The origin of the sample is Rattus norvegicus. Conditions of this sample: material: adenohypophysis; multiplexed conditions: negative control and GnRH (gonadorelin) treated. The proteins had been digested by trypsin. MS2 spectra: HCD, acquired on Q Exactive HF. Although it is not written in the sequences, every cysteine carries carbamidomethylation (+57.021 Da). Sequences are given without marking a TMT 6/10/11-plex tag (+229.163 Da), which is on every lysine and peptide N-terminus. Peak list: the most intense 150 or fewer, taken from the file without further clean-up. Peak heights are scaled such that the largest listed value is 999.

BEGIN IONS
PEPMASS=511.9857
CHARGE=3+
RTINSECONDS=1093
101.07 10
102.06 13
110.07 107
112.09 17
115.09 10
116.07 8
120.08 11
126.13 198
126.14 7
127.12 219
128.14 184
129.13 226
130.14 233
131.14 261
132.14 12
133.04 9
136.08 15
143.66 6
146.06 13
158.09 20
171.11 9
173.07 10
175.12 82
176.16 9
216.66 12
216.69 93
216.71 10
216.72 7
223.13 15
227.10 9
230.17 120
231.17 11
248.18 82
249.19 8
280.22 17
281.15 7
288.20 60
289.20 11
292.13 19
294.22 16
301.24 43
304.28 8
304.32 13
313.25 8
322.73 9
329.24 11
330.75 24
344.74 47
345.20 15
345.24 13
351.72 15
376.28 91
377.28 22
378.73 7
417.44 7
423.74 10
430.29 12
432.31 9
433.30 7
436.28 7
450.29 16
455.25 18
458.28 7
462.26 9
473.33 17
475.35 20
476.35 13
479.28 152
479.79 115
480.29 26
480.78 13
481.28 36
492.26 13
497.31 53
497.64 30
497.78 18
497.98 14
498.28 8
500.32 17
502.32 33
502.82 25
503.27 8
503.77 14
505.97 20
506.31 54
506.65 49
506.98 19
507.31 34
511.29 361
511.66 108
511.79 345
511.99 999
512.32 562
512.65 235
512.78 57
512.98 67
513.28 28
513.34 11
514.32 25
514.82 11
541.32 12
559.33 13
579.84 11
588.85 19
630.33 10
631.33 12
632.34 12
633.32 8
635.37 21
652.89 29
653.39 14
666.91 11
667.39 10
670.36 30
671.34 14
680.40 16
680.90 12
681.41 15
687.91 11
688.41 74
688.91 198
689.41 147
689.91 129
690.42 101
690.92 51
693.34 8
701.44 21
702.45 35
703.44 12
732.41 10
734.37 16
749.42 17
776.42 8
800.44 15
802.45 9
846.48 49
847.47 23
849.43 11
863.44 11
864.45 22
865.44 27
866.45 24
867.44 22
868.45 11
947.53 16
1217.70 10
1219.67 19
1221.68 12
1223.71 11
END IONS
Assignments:
- y1, 376.28
- y3, 635.37
- y4, 749.42
- y5, 846.48
- y5++, 423.74
- y6, 947.53
- b1++, 294.22
- b2++, 344.74
- b4++, 450.29
- b5++, 514.32
- b6++, 579.84
- y4-NH3, 732.41
- precursor-H2O+++, 505.97
- precursor-NH3+++, 506.31
- precursor+++, 511.99
- imm Q, 101.07
- intact tag, 230.17
- reporter ion, 126.13
- reporter ion, 127.12
- reporter ion, 128.14
- reporter ion, 129.13
- reporter ion, 130.14
- reporter ion, 131.14
- reporter ion iso1, 132.14
- intact tag iso1, 231.17
- b2++ iso1, 345.24
- y1 iso1, 377.28
- precursor-NH3+++ iso1, 506.65
- precursor-NH3+++ iso2, 506.98
- precursor-NH3+++ iso3, 507.31
- precursor+++ iso1, 512.32
- precursor+++ iso2, 512.65
- precursor+++ iso3, 512.98
- b5++ iso1, 514.82
- y5 iso1, 847.47
Candidate: KTPNQMK (confidence 0.99)
Chemical formula: C59[13C]12H123N14[15N]3O17S
Explained intensity: 51%
Backbone bonds with an ion: 6 of 6
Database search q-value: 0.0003